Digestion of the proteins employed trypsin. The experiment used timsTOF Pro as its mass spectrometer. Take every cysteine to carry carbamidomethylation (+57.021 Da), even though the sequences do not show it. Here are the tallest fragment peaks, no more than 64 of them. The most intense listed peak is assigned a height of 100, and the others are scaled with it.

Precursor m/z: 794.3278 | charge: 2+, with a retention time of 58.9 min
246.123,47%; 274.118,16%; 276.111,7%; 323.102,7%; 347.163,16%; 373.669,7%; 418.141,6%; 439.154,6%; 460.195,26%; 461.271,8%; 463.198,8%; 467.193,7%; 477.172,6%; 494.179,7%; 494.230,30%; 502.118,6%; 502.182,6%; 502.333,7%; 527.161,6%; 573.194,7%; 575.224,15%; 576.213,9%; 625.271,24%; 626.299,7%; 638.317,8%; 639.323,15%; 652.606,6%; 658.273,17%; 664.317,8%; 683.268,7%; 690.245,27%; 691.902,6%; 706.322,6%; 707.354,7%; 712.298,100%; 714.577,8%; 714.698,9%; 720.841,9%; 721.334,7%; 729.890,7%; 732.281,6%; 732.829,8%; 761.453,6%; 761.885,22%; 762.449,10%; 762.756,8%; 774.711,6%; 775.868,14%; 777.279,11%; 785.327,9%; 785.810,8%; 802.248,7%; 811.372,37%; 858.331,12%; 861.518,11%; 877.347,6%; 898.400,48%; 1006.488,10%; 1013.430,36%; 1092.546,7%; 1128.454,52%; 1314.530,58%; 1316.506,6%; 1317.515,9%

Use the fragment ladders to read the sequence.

With m/z 794.3278 and charge 2+, the precursor has a neutral mass of 1586.641 Da.

Start at 19.018 (water plus a proton) and follow the y series from the C-terminus:
y(n) 347.163: +328.145 = a gap that this step does not resolve
y(n) 494.230: +147.067 = F
y(n) 625.271: +131.041 = M
y(n) 712.298: +87.027 = S
y(n) 811.372: +99.074 = V
y(n) 898.400: +87.028 = S
y(n) 1013.430: +115.030 = D
y(n) 1128.454: +115.024 = D
y(n) 1314.530: +186.076 = W
Remaining mass between the last y ion and MH+: 273.12 = perhaps C(+57.02) + L/I, or S + W (order unknown)

b ladder, read from the N-terminal end, beginning with a proton (1.007):
b2 274.118: +273.111 = perhaps C(+57.02) + L/I, or S + W (order unknown)
b3 460.195: +186.077 = W
b4 575.224: +115.029 = D
b5 690.245: +115.021 = D
b6 777.279: +87.034 = S

What the steps support is [273.111]WDDSVSMF[328.145]; they leave the rest open.

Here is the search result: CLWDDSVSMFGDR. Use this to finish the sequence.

C(+57.02)L accounts for the 273.111 gap (calc. 273.115).
GDR accounts for the 328.145 gap (calc. 328.150).
Peptide mass: 1586.649 Da (calculated).

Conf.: secure
Annotated peaks:
347.16 → y3
494.23 → y4
625.27 → y5
712.30 → y6
811.37 → y7
898.40 → y8
1013.43 → y9
1128.45 → y10
1314.53 → y11
274.12 → b2
460.20 → b3
575.22 → b4
690.25 → b5
777.28 → b6
858.33 → b7-H2O
246.12 → a2
785.33 → parent-H2O++
785.81 → parent-NH3++